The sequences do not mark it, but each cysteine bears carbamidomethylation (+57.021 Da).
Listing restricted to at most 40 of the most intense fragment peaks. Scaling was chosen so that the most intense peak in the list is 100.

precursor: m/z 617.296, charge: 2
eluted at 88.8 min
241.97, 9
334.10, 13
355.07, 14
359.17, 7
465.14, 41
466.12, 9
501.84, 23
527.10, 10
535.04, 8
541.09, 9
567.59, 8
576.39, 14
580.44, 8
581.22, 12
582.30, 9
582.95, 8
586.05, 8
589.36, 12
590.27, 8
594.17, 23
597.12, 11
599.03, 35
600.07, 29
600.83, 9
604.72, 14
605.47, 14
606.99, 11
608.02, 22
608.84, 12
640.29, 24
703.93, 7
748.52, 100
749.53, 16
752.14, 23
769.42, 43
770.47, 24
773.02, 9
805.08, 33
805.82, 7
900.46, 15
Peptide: DVLQALEMPSM
Probability: 0.90
Modifications: none | Neutral mass: 1232.577 Da | Residues the ladder does not order: D1-A5, P9-M11
Fragment ions:
- 334.10: y3
- 465.14: y4
- 594.17: y5
- 527.10: b5
- 640.29: b6
- 769.42: b7
- 900.46: b8
- 466.12: y4+i
- 770.47: b7+i

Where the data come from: Cleavage enzyme: trypsin. How were the ions fragmented? By CID. Fragment tolerance: 0.5 m/z.